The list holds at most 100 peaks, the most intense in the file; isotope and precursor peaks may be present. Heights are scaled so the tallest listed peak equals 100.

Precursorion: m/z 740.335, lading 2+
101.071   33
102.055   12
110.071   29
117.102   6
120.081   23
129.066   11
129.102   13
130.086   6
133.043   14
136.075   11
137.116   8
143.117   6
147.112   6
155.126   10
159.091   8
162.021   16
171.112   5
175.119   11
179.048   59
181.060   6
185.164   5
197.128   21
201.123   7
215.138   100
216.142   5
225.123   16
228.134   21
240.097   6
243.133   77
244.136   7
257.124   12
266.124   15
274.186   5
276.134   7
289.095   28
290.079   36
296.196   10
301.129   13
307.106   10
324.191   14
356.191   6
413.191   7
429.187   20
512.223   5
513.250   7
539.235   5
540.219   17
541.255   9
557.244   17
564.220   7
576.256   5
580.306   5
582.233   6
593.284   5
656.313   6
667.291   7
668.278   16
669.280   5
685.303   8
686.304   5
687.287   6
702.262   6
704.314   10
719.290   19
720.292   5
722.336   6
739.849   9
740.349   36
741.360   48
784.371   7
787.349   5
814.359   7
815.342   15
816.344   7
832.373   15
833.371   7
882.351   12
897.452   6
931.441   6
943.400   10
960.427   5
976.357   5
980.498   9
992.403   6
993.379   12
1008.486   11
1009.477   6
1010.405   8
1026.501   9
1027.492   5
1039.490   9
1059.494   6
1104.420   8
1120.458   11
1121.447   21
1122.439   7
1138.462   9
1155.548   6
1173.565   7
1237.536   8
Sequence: ELVQQYHQFQC(cam) (prob. 0.99)
Modified residues: carbamidomethylation on C11
Chemical formula: C65H94N18O20S
Species: Homo sapiens
Order not fixed by the main ion series: E1-L2
Fragment assignments:
mz,ion
179.048,y1
307.106,y2
582.233,y4
719.290,y5
882.351,y6
1010.405,y7
1138.462,y8
1237.536,y9
243.133,b2
1026.501,b8
1173.565,b9
289.095,y2-H2O
290.079,y2-NH3
564.220,y4-H2O
702.262,y5-NH3
993.379,y7-NH3
1121.447,y8-NH3
225.123,b2-H2O
324.191,b3-H2O
580.306,b5-H2O
1008.486,b8-H2O
1009.477,b8-NH3
1155.548,b9-H2O
102.055,a1
215.138,a2
228.134,VQ internal
257.124,QQ internal
266.124,HQ internal
276.134,QF internal
301.129,YH internal
356.191,VQQ internal
413.191,HQF internal
429.187,QYH internal
557.244,QQYH internal
576.256,YHQF internal
101.071,immonium Q
110.071,immonium H
120.081,immonium F
133.043,immonium C(cam)
136.075,immonium Y
216.142,a2 isotope
244.136,b2 isotope
720.292,y5 isotope

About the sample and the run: Organism of origin: Homo sapiens. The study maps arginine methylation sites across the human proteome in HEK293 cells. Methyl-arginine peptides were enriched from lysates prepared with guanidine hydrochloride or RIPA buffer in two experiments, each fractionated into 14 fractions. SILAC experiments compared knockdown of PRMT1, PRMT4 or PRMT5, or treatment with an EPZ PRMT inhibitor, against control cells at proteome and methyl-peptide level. Sample conditions: strain: HEK293; material: cells; extract: total proteome; method: SILAC labelling; fraction: 06. The technique used to fragment the peptides was HCD.